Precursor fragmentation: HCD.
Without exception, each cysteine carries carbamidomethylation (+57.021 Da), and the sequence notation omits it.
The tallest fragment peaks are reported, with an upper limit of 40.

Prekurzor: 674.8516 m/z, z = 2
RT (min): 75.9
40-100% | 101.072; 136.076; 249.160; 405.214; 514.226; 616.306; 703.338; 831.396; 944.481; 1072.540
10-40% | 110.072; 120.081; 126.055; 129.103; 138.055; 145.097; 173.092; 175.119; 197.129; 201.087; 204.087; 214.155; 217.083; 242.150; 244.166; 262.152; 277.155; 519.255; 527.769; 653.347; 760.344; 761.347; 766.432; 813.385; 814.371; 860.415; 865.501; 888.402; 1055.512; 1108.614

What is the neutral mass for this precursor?
The m/z less the proton mass (1.00728), all multiplied by 2, is 1347.689 Da.

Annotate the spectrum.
[(175.119, "y1 +R"), (262.152, "y2 +S"), (519.255, "y5 +AGQ[+0.9840]"), (616.306, "y6 +P"), (703.338, "y7 +S"), (831.396, "y8 +Q"), (944.481, "y9 +I"), (1072.540, "y10 +Q"), (277.155, "b2 +YL"), (405.214, "b3 +Q"), (813.385, "y8-H2O"), (814.371, "y8-NH3"), (1055.512, "y10-NH3"), (527.769, "y10-H2O++"), (249.160, "a2"), (214.155, "internal LQ-CO"), (217.083, "internal Q[+0.9840]S"), (242.150, "internal LQ"), (101.072, "imm(Q)"), (136.076, "imm(Y)")]

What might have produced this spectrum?
YLQIQSPAGQ[+0.9840]SR
Match probability: 99%
Other contenders: -

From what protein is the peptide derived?
Cathepsin G (CTSG, P08311), residues 37 to 48.

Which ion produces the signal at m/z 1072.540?
Identity of m/z 1072.540: y10 - the last 10 residues (QIQSPAGQSR), charge 1+.

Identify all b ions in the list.
b2 and b3.

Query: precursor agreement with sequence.
By calculation the m/z is 674.8464, which means an error of +7.7 ppm.